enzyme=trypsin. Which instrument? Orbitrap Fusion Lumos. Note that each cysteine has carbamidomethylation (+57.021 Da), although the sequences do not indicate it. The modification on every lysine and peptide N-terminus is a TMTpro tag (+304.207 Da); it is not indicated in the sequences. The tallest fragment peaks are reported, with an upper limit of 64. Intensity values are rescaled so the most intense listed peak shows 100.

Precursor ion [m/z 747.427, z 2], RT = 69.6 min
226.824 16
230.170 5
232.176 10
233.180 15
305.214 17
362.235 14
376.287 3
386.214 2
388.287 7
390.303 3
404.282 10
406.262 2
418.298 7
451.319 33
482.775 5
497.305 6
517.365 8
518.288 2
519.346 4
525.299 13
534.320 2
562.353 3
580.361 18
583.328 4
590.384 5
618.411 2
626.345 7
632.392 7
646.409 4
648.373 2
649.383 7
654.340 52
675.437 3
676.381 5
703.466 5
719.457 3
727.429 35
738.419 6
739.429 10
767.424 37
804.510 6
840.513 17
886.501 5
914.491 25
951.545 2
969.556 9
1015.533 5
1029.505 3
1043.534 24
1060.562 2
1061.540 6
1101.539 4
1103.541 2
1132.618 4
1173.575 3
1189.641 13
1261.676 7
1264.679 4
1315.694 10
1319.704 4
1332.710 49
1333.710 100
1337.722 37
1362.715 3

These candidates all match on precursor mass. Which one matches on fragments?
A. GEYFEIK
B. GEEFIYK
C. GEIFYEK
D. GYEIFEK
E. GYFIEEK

Answer: D (GYEIFEK).

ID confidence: very high
Ion assignments: 654.34 [b(3)] | 767.42 [b(4)] | 727.43 [y(3)] | 451.32 [y(1)] | 914.49 [b(5)] | 1043.53 [b(6)] | 580.36 [y(2)] | 305.21 [intact tag] | 840.51 [y(4)] | 362.24 [b(1)] | 525.30 [b(2)] | 739.43 [a(4)] | 969.56 [y(5)] | 626.35 [a(3)] | 497.31 [a(2)] | 738.42 [precursor-H2O++] | 886.50 [a(5)] | 1015.53 [a(6)] | 1132.62 [y(6)] | 562.35 [y(2)-H2O] | 951.55 [y(5)-H2O]